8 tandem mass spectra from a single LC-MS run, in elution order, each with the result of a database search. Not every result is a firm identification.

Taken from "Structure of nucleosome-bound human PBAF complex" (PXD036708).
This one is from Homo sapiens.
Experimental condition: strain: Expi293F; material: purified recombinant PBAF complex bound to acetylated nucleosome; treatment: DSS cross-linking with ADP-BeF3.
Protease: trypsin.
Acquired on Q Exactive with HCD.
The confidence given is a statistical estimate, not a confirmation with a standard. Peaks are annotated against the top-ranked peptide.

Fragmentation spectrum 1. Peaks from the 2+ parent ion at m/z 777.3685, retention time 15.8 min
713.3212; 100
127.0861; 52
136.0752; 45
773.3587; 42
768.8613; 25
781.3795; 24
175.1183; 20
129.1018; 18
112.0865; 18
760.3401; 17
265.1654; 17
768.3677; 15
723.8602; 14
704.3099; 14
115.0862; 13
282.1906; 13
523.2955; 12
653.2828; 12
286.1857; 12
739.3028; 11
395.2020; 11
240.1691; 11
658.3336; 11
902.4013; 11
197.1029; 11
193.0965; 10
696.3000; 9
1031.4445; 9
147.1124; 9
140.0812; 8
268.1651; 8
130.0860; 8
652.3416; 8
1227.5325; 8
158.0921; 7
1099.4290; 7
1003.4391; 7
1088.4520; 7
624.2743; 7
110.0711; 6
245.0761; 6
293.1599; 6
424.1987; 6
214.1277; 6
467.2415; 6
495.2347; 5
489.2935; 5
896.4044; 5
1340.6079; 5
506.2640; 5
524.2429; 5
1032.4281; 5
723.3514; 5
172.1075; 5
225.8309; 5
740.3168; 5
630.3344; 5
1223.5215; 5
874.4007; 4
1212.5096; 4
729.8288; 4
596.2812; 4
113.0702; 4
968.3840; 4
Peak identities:
| m/z | ion |
|---|---|
| 112.0865 | R-NH3 immonium |
| 129.1018 | y1-H2O |
| 130.0860 | y1-NH3 |
| 136.0752 | Y immonium |
| 147.1124 | y1 |
| 214.1277 | b1 |
| 286.1857 | y2-NH3 |
| 506.2640 | y4-NH3 |
| 523.2955 | y4 |
| 630.3344 | a5 |
| 652.3416 | y5 |
| 658.3336 | b5 |
| 704.3099 | b11(2+) |
| 768.3677 | prec-H2O(2+) |
| 768.8613 | prec-NH3(2+) |
| 773.3587 | b6 |
| 781.3795 | y6 |
| 874.4007 | a7 |
| 896.4044 | y7 |
| 902.4013 | b7 |
| 1031.4445 | b8 |
| 1088.4520 | b9 |
| 1227.5325 | y10 |
| 1340.6079 | y11 |
Match: [+57.0215]-RLMAEDEEGYRK - medium

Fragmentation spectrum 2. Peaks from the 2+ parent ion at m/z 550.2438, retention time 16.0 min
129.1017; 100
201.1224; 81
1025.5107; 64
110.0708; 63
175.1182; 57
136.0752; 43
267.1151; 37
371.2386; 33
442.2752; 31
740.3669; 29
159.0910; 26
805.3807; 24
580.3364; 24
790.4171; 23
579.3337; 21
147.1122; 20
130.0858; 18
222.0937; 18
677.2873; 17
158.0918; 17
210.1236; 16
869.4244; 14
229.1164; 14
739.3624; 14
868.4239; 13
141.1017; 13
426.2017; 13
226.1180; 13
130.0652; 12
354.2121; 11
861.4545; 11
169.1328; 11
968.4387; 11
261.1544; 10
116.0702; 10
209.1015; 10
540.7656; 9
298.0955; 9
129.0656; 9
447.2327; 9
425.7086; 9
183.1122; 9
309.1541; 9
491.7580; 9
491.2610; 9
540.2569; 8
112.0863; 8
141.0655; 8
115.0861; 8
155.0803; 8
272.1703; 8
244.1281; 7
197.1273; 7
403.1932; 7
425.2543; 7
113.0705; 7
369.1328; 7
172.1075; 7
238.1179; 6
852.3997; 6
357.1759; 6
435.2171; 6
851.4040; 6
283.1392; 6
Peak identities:
| m/z | ion |
|---|---|
| 129.1017 | y1-H2O |
| 130.0858 | y1-NH3 |
| 136.0752 | Y immonium |
| 147.1122 | y1 |
| 159.0910 | W immonium |
| 244.1281 | y2-NH3 |
| 261.1544 | y2 |
| 267.1151 | a2 |
| 403.1932 | y6(2+) |
| 447.2327 | y3 |
| 677.2873 | y5 |
| 805.3807 | y6 |
| 968.4387 | y7 |
Match: MYKDDWNK - fairly high
Chemical formula: C49H70N12O15S
Theoretical neutral mass: 1098.4804 Da

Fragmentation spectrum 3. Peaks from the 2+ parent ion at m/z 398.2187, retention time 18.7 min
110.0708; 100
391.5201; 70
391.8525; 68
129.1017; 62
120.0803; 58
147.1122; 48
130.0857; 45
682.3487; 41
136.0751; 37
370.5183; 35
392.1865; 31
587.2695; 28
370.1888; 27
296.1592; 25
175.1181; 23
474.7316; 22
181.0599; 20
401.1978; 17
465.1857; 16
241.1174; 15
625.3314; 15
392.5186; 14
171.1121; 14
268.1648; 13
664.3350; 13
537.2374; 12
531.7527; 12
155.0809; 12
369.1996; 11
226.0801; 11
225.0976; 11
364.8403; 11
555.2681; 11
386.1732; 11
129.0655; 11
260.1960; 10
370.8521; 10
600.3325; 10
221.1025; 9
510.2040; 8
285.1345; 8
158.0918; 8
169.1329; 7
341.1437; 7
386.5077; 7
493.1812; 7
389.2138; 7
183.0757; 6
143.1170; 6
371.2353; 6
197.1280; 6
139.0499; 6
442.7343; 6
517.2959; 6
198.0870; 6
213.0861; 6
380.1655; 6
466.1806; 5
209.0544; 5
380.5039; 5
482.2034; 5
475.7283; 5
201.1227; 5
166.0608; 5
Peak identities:
| m/z | ion |
|---|---|
| 136.0751 | Y immonium |
| 143.1170 | a2 |
| 158.0918 | y1-NH3 |
| 171.1121 | b2 |
| 175.1181 | y1 |
| 389.2138 | prec-H2O(2+) |
| 625.3314 | y5 |
| 664.3350 | y6-H2O |
| 682.3487 | y6 |
Match: IGSYTVR - low

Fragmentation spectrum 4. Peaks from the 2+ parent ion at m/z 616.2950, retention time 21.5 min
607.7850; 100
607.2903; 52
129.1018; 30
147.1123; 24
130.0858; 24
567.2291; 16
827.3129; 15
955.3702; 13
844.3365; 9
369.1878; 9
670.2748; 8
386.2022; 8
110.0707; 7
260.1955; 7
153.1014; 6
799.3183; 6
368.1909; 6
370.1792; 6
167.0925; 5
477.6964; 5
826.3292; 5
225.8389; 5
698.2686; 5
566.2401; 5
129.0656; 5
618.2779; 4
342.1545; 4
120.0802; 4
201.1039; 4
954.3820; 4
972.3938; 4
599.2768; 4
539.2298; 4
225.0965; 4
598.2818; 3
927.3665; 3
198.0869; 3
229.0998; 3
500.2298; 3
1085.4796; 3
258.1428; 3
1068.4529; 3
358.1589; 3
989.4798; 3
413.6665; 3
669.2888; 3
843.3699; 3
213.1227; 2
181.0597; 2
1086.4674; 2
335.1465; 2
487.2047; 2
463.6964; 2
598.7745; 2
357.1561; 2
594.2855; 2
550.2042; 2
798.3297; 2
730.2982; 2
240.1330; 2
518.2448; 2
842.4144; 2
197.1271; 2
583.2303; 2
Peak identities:
| m/z | ion |
|---|---|
| 110.0707 | H immonium |
| 120.0802 | F immonium |
| 129.1018 | y1-H2O |
| 130.0858 | y1-NH3 |
| 147.1123 | y1 |
| 225.0965 | b2-H2O |
| 260.1955 | y2 |
| 342.1545 | internal FH[+57.0215] |
| 413.6665 | b6-H2O(2+) |
| 477.6964 | b7-H2O(2+) |
| 566.2401 | b4-H2O |
| 567.2291 | b4-NH3 |
| 583.2303 | internal H[+57.0215]MEQ |
| 607.2903 | prec-H2O(2+) |
| 607.7850 | prec-NH3(2+) |
| 698.2686 | b5-NH3 |
| 826.3292 | b6-H2O |
| 827.3129 | b6-NH3 |
| 842.4144 | y6 |
| 844.3365 | b6 |
| 954.3820 | b7-H2O |
| 955.3702 | b7-NH3 |
| 972.3938 | b7 |
| 989.4798 | y7 |
| 1068.4529 | b8-NH3 |
| 1085.4796 | b8 |
Match: QNFH[+57.0215]MEQLK - medium

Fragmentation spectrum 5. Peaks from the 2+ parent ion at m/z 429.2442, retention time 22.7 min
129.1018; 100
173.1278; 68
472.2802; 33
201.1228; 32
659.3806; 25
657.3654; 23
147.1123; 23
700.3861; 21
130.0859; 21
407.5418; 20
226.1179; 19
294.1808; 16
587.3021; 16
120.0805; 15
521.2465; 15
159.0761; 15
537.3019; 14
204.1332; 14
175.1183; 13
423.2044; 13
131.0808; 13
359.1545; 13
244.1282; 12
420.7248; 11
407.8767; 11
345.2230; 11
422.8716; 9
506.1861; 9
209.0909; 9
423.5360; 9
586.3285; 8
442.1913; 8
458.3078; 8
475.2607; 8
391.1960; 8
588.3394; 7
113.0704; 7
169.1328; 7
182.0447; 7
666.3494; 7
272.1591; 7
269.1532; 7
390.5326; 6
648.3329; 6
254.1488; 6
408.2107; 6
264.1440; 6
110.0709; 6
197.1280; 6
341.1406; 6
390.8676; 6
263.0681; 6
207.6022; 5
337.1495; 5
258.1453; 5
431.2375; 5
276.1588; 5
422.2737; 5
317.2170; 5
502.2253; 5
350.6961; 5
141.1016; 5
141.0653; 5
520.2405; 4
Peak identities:
| m/z | ion |
|---|---|
| 173.1278 | a2 |
| 175.1183 | y1 |
| 201.1228 | b2 |
| 254.1488 | b3-H2O |
| 272.1591 | b3 |
| 586.3285 | y5 |
| 657.3654 | y6 |
| 666.3494 | b7-NH3 |
Match: SLANPSIR - low

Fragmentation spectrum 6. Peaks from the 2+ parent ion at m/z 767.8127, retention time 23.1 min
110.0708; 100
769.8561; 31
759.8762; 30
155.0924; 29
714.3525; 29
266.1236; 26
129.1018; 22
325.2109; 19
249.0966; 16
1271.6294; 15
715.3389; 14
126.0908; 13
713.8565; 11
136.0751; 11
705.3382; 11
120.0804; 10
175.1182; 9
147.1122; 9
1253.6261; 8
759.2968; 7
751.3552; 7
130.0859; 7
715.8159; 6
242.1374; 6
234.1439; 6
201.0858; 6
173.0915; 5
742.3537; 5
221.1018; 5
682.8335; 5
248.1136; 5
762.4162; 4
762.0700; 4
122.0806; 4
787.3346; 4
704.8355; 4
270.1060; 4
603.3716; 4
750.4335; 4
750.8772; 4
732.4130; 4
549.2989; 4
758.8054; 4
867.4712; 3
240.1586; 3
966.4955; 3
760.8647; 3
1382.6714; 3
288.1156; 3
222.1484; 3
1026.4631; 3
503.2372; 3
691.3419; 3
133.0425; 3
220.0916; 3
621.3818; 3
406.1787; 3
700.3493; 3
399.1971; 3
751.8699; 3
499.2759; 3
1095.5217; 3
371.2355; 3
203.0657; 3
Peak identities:
| m/z | ion |
|---|---|
| 110.0708 | H immonium |
| 133.0425 | C(cam) immonium |
| 173.0915 | a2 |
| 201.0858 | b2 |
| 203.0657 | y2-NH3 |
| 220.0916 | y2 |
| 270.1060 | b3-H2O |
| 288.1156 | b3 |
| 758.8054 | prec-H2O(2+) |
| 759.2968 | prec-NH3(2+) |
| 1026.4631 | b9 |
Match: AESLIHC[+57.0215]SQC[+57.0215]ENS - very low

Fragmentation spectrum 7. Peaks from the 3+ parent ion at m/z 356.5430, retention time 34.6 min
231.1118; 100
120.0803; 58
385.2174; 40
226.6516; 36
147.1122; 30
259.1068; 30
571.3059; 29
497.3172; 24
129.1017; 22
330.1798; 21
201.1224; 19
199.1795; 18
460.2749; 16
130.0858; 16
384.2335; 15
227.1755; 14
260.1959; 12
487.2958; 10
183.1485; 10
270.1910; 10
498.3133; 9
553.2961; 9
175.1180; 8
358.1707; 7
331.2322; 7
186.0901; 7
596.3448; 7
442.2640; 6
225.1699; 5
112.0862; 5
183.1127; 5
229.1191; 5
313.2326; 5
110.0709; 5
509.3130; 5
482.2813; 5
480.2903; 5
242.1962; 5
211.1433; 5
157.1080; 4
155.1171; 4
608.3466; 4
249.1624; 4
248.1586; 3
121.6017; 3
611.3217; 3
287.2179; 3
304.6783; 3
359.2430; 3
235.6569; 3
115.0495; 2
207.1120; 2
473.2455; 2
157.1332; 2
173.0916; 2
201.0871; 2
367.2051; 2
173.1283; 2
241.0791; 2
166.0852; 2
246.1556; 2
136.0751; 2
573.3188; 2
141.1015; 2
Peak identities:
| m/z | ion |
|---|---|
| 112.0862 | R-NH3 immonium |
| 129.1017 | y1-H2O |
| 130.0858 | y1-NH3 |
| 147.1122 | y1 |
| 242.1962 | a2 |
| 260.1959 | y2 |
| 270.1910 | b2 |
| 304.6783 | b5(2+) |
| 331.2322 | y3 |
| 367.2051 | b3 |
| 442.2640 | y4-H2O |
| 460.2749 | y4 |
| 480.2903 | b4 |
| 571.3059 | y5-NH3 |
| 608.3466 | b5 |
Match: RLD[-18.0106]IQEALK - low

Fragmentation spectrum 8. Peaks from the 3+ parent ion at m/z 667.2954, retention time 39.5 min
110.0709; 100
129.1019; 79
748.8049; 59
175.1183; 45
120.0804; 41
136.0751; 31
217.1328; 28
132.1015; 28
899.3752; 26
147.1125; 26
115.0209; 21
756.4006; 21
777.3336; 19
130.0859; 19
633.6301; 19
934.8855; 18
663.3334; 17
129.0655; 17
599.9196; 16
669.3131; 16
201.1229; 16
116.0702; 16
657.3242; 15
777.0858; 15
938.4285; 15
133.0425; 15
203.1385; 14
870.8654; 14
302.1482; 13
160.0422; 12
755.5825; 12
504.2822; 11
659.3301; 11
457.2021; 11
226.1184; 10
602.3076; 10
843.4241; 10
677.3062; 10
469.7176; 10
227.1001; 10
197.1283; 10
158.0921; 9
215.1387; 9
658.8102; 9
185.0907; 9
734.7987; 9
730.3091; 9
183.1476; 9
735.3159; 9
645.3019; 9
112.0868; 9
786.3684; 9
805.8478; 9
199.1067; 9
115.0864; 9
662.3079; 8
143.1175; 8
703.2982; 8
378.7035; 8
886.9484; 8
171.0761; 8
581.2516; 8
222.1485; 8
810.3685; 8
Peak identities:
| m/z | ion |
|---|---|
| 110.0709 | H immonium |
| 120.0804 | F immonium |
| 132.1015 | y1 |
| 133.0425 | C(cam) immonium |
| 199.1067 | b2-NH3 |
| 203.1385 | y2 |
| 302.1482 | internal PFG |
| 469.7176 | b8(2+) |
| 504.2822 | y5 |
| 748.8049 | b13(2+) |
| 810.3685 | b7 |
| 870.8654 | b15(2+) |
| 899.3752 | b16(2+) |
| 934.8855 | b17(2+) |
| 938.4285 | b8 |
Match: KSEAQHEQPEDGC[+57.0215]PFGAL - fairly high
Chemical formula: C84H126N24O31S
Theoretical neutral mass: 1998.8742 Da
From protein: Transcriptional adapter 3 (TADA3, O75528)